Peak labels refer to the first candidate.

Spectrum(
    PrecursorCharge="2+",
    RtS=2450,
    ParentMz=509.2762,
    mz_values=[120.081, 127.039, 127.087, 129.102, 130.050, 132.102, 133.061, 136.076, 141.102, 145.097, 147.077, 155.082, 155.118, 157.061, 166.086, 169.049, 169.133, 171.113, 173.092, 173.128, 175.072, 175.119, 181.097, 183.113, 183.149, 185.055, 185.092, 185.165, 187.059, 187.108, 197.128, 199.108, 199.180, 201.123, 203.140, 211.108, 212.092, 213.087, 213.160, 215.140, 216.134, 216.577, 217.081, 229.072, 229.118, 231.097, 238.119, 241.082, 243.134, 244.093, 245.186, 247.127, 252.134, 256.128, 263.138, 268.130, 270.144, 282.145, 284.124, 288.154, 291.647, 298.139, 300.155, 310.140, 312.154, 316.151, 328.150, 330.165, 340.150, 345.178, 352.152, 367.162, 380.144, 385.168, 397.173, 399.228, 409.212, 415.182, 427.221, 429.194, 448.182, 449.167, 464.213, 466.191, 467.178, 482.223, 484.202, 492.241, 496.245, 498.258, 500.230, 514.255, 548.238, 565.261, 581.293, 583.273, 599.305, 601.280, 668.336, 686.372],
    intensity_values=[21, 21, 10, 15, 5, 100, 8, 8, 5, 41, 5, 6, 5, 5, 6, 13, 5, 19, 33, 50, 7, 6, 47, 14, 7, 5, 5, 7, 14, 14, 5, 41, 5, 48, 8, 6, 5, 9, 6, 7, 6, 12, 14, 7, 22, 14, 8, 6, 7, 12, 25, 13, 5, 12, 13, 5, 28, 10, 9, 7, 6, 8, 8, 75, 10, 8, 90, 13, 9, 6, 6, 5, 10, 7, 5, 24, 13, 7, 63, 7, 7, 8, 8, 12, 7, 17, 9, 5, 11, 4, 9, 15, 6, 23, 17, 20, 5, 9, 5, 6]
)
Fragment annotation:
132.102: y1 +L
245.186: y2 +I
173.092: b2 +AT
270.144: b3 +P
599.305: b6 +TEV
155.082: b2-18
252.134: b3-18
482.223: b5-18
581.293: b6-18
145.097: a2
Possible sequences:
* ATPTEVSSIL (99%)
Precursor mass error: -1.1 ppm; Matched intensity: 19%; Cleavage: one end was not made by the enzyme

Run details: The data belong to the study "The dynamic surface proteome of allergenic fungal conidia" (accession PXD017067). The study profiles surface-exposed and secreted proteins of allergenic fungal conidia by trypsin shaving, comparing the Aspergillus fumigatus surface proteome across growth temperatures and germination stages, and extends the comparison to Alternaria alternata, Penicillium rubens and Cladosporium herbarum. Experimental condition: organism: Alternaria alternata; material: resting conidia. Digestion was done with trypsin. Data acquired on Q Exactive.